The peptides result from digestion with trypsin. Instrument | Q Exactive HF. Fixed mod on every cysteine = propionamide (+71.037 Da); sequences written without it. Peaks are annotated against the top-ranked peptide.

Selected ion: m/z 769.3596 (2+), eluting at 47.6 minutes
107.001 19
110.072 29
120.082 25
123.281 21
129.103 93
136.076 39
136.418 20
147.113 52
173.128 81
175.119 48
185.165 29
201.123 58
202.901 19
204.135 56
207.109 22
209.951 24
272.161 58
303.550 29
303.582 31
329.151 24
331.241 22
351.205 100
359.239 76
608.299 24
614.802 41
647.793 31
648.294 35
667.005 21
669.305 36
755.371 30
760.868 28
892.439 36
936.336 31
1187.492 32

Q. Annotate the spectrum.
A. [(147.113, "y1 +K"), (204.135, "y2 +G"), (351.205, "y3 +F"), (608.299, "y6 +AAD"), (755.371, "y7 +F"), (892.439, "y8 +H"), (669.305, "y12^2"), (201.123, "b2 +SL"), (272.161, "b3 +A"), (1187.492, "b11"), (129.103, "y1-18"), (173.128, "a2"), (110.072, "imm H"), (120.082, "imm F")]

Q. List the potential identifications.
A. SLAMNEHFAADFGK (firm, 99%)

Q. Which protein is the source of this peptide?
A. Low-density lipoprotein receptor-related protein 2 (LRP2, F1N6H1), residues 4498 to 4511.

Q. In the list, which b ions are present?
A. b2, b3 and b11.